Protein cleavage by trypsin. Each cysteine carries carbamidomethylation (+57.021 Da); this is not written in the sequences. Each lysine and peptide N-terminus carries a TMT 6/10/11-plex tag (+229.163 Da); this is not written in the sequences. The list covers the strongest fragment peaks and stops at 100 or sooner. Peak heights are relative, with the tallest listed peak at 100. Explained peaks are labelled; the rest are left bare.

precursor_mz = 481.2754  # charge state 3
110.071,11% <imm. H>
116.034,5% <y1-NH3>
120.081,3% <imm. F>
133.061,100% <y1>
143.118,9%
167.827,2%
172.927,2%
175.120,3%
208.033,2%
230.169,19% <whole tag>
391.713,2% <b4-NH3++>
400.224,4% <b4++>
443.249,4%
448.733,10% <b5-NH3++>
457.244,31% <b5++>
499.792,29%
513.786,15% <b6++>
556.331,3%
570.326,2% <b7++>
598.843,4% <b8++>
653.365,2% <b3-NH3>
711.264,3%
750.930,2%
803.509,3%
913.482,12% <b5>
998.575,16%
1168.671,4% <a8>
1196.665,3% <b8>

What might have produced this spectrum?
1. FRHENIIGIN (confidence 99%)

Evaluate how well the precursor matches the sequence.
Compared with the calculated m/z (481.2753), the error amounts to +0.2 ppm.

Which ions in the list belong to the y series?
y1.

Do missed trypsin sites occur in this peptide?
n = 1; after R2.